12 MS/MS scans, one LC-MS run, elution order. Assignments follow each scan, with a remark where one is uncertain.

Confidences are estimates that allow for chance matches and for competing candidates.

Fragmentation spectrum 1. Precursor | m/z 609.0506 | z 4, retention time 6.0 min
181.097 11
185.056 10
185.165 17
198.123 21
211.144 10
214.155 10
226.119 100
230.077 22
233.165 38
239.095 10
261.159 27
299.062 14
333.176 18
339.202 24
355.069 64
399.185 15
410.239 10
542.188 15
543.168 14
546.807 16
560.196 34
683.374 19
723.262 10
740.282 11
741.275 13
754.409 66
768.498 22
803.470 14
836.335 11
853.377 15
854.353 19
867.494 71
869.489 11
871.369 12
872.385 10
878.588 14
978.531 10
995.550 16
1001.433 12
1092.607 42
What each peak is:
m/z 261.159: y2+
m/z 230.077: b2+
m/z 560.196: b5+
m/z 871.369: b8+
m/z 542.188: b5-H2O+
m/z 543.168: b5-NH3+
m/z 740.282: b7-H2O+
m/z 741.275: b7-NH3+
m/z 853.377: b8-H2O+
m/z 854.353: b8-NH3+
m/z 1001.433: b9-NH3+
m/z 339.202: int(LPQ)
m/z 410.239: int(PQIA)
m/z 872.385: b8+ iso1
Call: DNDNTPTLFLPQIALMAMGEKN [0.60]

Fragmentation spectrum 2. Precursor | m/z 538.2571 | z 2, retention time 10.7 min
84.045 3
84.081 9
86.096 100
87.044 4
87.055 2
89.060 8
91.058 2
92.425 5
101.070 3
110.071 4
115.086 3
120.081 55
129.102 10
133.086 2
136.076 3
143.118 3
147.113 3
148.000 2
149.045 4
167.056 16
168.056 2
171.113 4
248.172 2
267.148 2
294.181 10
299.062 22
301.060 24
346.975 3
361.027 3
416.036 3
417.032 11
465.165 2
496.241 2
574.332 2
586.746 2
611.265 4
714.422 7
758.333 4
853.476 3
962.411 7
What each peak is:
m/z 147.113: y1+
m/z 294.181: y2+
m/z 496.241: y4+
m/z 611.265: y5+
m/z 758.333: y6+
m/z 171.113: b2+
m/z 129.102: y1-H2O+
m/z 143.118: a2+
m/z 465.165: int(FDSD)
m/z 84.081: imm(K-NH3)
m/z 86.096: imm(L/I)
m/z 120.081: imm(F)
Call: LGFFDSDFK [0.95]
Elemental formula: C52H70N10O15; Order not fixed by the main ion series: L1-G2, S6-D7

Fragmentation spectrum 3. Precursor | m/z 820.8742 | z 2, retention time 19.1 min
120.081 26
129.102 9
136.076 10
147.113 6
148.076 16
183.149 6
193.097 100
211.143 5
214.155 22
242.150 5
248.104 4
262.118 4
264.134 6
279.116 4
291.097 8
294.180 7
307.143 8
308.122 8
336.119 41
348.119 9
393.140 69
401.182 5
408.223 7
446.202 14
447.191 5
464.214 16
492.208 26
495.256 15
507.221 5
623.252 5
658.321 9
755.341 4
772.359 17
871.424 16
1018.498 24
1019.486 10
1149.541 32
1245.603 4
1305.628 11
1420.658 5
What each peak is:
m/z 147.113: y1+
m/z 294.180: y2+
m/z 408.223: y3+
m/z 495.256: y4+
m/z 658.321: y5+
m/z 772.359: y6+
m/z 871.424: y7+
m/z 1018.498: y8+
m/z 1149.541: y9+
m/z 1305.628: y11+
m/z 1420.658: y12+
m/z 336.119: b2+
m/z 393.140: b3+
m/z 492.208: b4+
m/z 623.252: b5+
m/z 129.102: y1-H2O+
m/z 755.341: y6-NH3+
m/z 193.097: a1+
m/z 308.122: a2+
m/z 464.214: a4+
m/z 262.118: int(NF)
m/z 279.116: int(MF)
m/z 120.081: imm(F)
m/z 136.076: imm(Y)
m/z 1019.486: y8+ iso1
Call: [Carbamidomethyl]-YDGVMFVNYSNFK [0.90]
Elemental formula: C76H105N17O22S; Order not fixed by the main ion series: none

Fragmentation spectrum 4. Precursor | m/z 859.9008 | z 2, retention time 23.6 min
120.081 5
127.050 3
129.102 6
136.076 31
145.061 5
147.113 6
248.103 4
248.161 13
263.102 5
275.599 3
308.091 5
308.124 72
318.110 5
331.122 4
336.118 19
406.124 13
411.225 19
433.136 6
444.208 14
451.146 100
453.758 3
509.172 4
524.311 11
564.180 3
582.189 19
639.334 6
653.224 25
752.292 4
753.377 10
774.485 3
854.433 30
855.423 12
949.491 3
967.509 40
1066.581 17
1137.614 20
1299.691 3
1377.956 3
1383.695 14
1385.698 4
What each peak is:
m/z 147.113: y1+
m/z 248.161: y2+
m/z 411.225: y3+
m/z 524.311: y4+
m/z 639.334: y5+
m/z 753.377: y6+
m/z 854.433: y7+
m/z 967.509: y8+
m/z 1066.581: y9+
m/z 1137.614: y10+
m/z 1383.695: y12+
m/z 336.118: b2+
m/z 451.146: b3+
m/z 582.189: b4+
m/z 653.224: b5+
m/z 752.292: b6+
m/z 129.102: y1-H2O+
m/z 949.491: y8-H2O+
m/z 318.110: b2-H2O+
m/z 433.136: b3-H2O+
m/z 564.180: b4-H2O+
m/z 145.061: a1+
m/z 308.124: a2+
m/z 331.122: int(TND)
m/z 444.208: int(ITND)
m/z 136.076: imm(Y)
m/z 855.423: y7+ iso1
Call: [Carbamidomethyl]-DYDMAVITNDIYTK [0.50]; D[Carbamidomethyl]YDMAVITNDIYTK [0.15]
The peaks do not settle the modification site.

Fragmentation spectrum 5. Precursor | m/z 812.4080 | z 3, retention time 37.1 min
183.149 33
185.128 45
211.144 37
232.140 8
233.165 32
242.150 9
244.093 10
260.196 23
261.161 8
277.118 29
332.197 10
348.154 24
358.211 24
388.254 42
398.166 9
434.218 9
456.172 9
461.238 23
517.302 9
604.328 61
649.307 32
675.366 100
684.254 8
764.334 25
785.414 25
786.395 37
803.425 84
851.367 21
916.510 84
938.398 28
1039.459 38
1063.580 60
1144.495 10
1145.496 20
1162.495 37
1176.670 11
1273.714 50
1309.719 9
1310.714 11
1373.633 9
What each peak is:
m/z 260.196: y2+
m/z 388.254: y4+
m/z 517.302: y5+
m/z 604.328: y6+
m/z 675.366: y7+
m/z 803.425: y8+
m/z 916.510: y9+
m/z 1063.580: y10+
m/z 1176.670: y11+
m/z 1273.714: y12+
m/z 185.128: b2+
m/z 332.197: b3+
m/z 461.238: b4+
m/z 1162.495: b11+
m/z 785.414: y8-H2O+
m/z 786.395: y8-NH3+
m/z 1144.495: b11-H2O+
m/z 183.149: int(PL-CO)
m/z 211.144: int(PL)
m/z 233.165: int(IF-CO)
m/z 242.150: int(IQ)
m/z 244.093: int(NE)
m/z 261.161: int(IF)
m/z 277.118: int(FE)
m/z 348.154: int(FEA)
m/z 358.211: int(PLF)
Call: AIFEAGNEENSPLFIQASEGAIK [0.99]
Elemental formula: C108H167N27O37; Order not fixed by the main ion series: A1-I2, A5-S11, G20-A21, I22-K23

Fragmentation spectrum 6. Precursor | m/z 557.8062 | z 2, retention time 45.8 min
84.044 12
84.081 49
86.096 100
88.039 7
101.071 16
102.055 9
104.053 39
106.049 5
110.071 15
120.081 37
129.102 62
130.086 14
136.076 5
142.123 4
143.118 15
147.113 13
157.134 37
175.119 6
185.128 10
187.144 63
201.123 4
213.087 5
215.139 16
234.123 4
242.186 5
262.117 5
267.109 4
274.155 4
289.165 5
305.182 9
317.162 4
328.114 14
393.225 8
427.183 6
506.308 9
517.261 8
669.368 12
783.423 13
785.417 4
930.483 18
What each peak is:
m/z 175.119: y1+
m/z 393.225: y3+
m/z 506.308: y4+
m/z 669.368: y5+
m/z 930.483: y7+
m/z 185.128: b2+
m/z 157.134: a2+
m/z 86.096: imm(L/I)
m/z 120.081: imm(F)
m/z 136.076: imm(Y)
Call: AIFNYLFAR [0.95]
Elemental formula: C55H79N13O12; Order not fixed by the main ion series: A1-I2, F3-N4, F7-A8

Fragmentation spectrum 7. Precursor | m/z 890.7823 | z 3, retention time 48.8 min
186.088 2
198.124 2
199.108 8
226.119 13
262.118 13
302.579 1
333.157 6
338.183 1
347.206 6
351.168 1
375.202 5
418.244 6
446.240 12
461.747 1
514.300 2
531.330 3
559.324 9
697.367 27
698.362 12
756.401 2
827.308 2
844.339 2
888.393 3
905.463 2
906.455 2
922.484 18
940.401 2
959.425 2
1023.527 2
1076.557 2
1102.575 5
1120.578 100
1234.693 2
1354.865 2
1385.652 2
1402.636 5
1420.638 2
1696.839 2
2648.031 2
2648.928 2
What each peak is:
m/z 338.183: y2+
m/z 697.367: y5+
m/z 922.484: y7+
m/z 461.747: y7++
m/z 1023.527: y8+
m/z 1120.578: y9+
m/z 262.118: b3+
m/z 375.202: b4+
m/z 446.240: b5+
m/z 559.324: b6+
m/z 1102.575: y9-H2O+
m/z 756.401: b8-H2O+
m/z 347.206: a4+
m/z 418.244: a5+
m/z 531.330: a6+
m/z 186.088: int(AN)
m/z 198.124: int(PQ-CO)
m/z 199.108: int(PT)
m/z 226.119: int(PQ)
m/z 698.362: y5+ iso1
Call: GGFIALSQM[Oxidation]GDANASIPTPQPVYYR isolated at M+1 [0.90]
Elemental formula: C119H181N31O37S; Order not fixed by the main ion series: G1-F3, S7-I16, P19-Q20, P21-Y23, Y24-R25

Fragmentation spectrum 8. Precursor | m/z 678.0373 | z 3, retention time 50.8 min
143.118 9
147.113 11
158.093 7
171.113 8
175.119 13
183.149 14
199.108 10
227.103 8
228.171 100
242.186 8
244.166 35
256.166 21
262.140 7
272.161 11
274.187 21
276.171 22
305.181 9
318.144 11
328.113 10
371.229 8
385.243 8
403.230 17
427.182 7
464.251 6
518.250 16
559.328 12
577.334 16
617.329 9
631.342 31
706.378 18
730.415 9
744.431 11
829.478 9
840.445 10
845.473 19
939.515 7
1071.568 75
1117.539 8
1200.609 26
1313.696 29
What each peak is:
m/z 175.119: y1+
m/z 274.187: y2+
m/z 403.230: y3+
m/z 631.342: y5+
m/z 744.431: y6+
m/z 845.473: y7+
m/z 1071.568: y9+
m/z 1200.609: y10+
m/z 1313.696: y11+
m/z 256.166: b2+
m/z 158.093: y1-NH3+
m/z 228.171: a2+
m/z 199.108: int(EP-CO)
m/z 227.103: int(EP)
m/z 242.186: int(KL)
m/z 276.171: int(FK)
m/z 371.229: int(KLE)
m/z 464.251: int(STFK)
Call: [Carbamidomethyl]-VVSTFKLEPETLLDEVR [0.75]

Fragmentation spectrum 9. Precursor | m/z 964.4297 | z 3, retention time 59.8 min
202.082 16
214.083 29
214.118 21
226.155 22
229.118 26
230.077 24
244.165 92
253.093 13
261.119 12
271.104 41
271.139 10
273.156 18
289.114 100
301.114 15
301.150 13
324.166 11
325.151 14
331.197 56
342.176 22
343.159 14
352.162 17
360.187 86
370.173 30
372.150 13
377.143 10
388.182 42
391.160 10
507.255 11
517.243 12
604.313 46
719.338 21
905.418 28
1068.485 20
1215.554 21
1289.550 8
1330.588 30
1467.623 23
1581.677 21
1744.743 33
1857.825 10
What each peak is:
m/z 244.165: y2+
m/z 331.197: y3+
m/z 604.313: y5+
m/z 719.338: y6+
m/z 905.418: y7+
m/z 1068.485: y8+
m/z 1215.554: y9+
m/z 1330.588: y10+
m/z 1467.623: y11+
m/z 1581.677: y12+
m/z 1744.743: y13+
m/z 1857.825: y14+
m/z 289.114: b4+
m/z 388.182: b5+
m/z 226.155: y2-H2O+
m/z 214.083: b3-H2O+
m/z 271.104: b4-H2O+
m/z 370.173: b5-H2O+
m/z 517.243: b6-H2O+
m/z 261.119: a4+
m/z 360.187: a5+
m/z 202.082: int(SGG)
m/z 214.118: int(GGV)
m/z 230.077: int(NN[Deamidated])
m/z 253.093: int(HD)
m/z 271.139: int(AAQ)
m/z 301.114: int(NN[Deamidated]A)
m/z 301.150: int(SGGV)
m/z 372.150: int(NN[Deamidated]AA)
m/z 377.143: int(FNN[Deamidated])
Call: SSGGVFNN[Deamidated]AAQIYNHDFYWDC[Carbamidomethyl]LSPK [0.55]; SSGGVFN[Deamidated]NAAQIYNHDFYWDC[Carbamidomethyl]LSPK [0.35]; SSGGVFNNAAQ[Deamidated]IYNHDFYWDC[Carbamidomethyl]LSPK [0.05]
The peaks do not settle the modification site.

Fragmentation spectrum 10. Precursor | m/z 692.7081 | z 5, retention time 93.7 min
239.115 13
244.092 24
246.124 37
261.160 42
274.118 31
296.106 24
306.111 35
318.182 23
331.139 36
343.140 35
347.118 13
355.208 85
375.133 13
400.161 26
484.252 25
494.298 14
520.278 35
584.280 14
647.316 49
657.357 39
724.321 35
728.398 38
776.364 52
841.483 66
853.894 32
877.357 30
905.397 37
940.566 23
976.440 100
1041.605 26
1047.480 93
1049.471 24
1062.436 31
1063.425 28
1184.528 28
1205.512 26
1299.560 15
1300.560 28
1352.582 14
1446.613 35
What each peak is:
m/z 355.208: y3+
m/z 484.252: y4+
m/z 647.316: y5+
m/z 776.364: y6+
m/z 905.397: y7+
m/z 976.440: y8+
m/z 1047.480: y9+
m/z 1184.528: y10+
m/z 1299.560: y11+
m/z 1446.613: y12+
m/z 853.894: y14++
m/z 306.111: b3+
m/z 877.357: b16++
m/z 375.133: b4-H2O+
m/z 239.115: int(TH)
m/z 244.092: int(DGA)
m/z 246.124: int(SW-CO)
m/z 261.160: int(LF)
m/z 274.118: int(SW)
m/z 318.182: int(GLF)
m/z 347.118: int(WC[Carbamidomethyl])
m/z 400.161: int(FDH)
Call: SMSSWC[Carbamidomethyl]YTHSLDGAGLFLFDHAAEEYEHAK [0.90]
Elemental formula: C154H215N39O49S2; Order not fixed by the main ion series: S1-S3, S4-L16, F17-L18, H28-K30

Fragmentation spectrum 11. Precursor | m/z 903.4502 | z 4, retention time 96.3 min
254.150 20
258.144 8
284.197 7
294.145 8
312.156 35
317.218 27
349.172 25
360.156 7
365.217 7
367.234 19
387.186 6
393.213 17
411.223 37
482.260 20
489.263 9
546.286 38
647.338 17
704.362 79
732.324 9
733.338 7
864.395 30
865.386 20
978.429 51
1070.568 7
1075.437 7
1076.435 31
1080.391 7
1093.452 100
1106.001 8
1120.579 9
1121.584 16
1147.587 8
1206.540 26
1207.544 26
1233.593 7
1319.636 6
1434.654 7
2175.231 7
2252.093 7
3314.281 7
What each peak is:
m/z 317.218: y3+
m/z 489.263: y5+
m/z 546.286: y6+
m/z 647.338: y7+
m/z 704.362: y8+
m/z 864.395: y9+
m/z 978.429: y10+
m/z 1093.452: y11+
m/z 1206.540: y12+
m/z 1319.636: y13+
m/z 1434.654: y14+
m/z 1075.437: y11-H2O+
m/z 1076.435: y11-NH3+
m/z 1233.593: y24-NH3++
m/z 312.156: b3-H2O+
m/z 411.223: b4-H2O+
m/z 482.260: b5-H2O+
m/z 258.144: int(SVA)
m/z 865.386: y9+ iso1
m/z 1207.544: y12+ iso1
Call: EISVAATTLLEHAPKPFNSGLDLIDNC[Carbamidomethyl]GTGGDGLK [0.90]
Elemental formula: C156H252N42O54S; Order not fixed by the main ion series: E1-L21, G31-D32, G33-K35

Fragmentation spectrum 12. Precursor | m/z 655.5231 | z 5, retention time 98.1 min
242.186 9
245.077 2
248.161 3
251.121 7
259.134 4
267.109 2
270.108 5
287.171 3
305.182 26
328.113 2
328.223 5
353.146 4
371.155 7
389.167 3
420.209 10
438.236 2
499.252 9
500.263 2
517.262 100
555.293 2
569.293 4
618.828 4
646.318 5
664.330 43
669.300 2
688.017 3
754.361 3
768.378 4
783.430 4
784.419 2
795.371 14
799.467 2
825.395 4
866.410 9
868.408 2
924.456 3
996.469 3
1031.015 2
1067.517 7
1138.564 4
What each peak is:
m/z 248.161: y2+
m/z 305.182: y3+
m/z 420.209: y4+
m/z 517.262: y5+
m/z 259.134: y5++
m/z 664.330: y6+
m/z 795.371: y7+
m/z 866.410: y8+
m/z 754.361: y21+++
m/z 328.223: b3+
m/z 783.430: b7+
m/z 287.171: y3-H2O+
m/z 499.252: y5-H2O+
m/z 646.318: y6-H2O+
m/z 242.186: int(LK)
m/z 270.108: int(PDG)
m/z 328.113: int(PDD)
m/z 371.155: int(PDGT)
m/z 500.263: y5-H2O+ iso1
Call: TLLKPDDVMDGVASMIH[Carbamidomethyl]EVGIEAMFPDGTK [0.15]; TLLKPDDVM[Carbamidomethyl]DGVASMIHEVGIEAMFPDGTK [0.05]; TLLKPDDVMDGVASM[Carbamidomethyl]IHEVGIEAMFPDGTK [0.05]
The peaks do not settle the modification site.

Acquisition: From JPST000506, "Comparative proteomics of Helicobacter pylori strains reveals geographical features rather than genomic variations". The sample: organism: Helicobacter pylori. The digesting enzyme was trypsin.